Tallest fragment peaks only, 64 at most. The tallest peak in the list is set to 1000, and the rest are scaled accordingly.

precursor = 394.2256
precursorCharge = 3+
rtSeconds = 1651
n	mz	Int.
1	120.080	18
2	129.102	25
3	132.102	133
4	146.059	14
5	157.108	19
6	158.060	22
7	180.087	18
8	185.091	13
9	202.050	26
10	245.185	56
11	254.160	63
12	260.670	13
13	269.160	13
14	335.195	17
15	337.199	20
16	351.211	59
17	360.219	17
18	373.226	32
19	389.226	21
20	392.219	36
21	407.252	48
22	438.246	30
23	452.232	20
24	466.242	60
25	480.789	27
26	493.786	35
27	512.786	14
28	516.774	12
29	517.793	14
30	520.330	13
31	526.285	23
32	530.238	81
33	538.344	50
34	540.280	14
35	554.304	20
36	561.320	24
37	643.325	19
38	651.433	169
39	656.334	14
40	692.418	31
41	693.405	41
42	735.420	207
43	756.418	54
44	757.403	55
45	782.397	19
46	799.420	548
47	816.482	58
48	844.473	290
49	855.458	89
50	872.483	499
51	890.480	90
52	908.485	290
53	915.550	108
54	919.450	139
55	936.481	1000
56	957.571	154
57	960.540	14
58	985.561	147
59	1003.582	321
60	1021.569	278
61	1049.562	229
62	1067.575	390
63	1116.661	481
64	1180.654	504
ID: RPM[+15.9949]ELRHLL (0.99)
Formula: C51H89N17O13S; Theoretical neutral mass: 1179.6546 Da; Mass error: +0.3 ppm; Matched intensity: 63%; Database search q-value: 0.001; Source protein: Neurobeachin-like protein 2 (NBEAL2, Q6ZNJ1); Position in protein: 529-537; Protein's organism: Homo sapiens; Observed mass: 1179.655 Da; Order not fixed by the main ion series: M3-E4
Ion assignments: y1+ = 132.10, y2+ = 245.19, b2+ = 254.16, b3-CH4SO+ = 337.20, int(LRH) = 407.25, b4-CH4SO+ = 466.24, y8++ = 512.79, b8-NH3++ = 516.77, y4-H2O+ = 520.33, b4+ = 530.24, y4+ = 538.34, b5+ = 643.33, y5+ = 651.43, b6-CH4SO+ = 735.42, b6-NH3+ = 782.40, b6+ = 799.42, b7-CH4SO+ = 872.48, a7+ = 908.49, b7-NH3+ = 919.45, b7+ = 936.48, b8-CH4SO+ = 985.56, a8+ = 1021.57, b8+ = 1049.56, precursor+ = 1180.65

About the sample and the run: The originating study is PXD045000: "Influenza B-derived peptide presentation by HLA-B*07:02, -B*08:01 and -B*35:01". The sample under study is from Homo sapiens. Sample conditions: strain: C1R.B*07:02; material: B-lymphoblastoid cells; genotype: transfected with HLA-B*07:02; treatment: uninfected; extract: HLA class I peptides immunopurified with W6/32 antibody; fraction: pool 1. Protease digestion: not performed. Acquisition instrument: Q Exactive.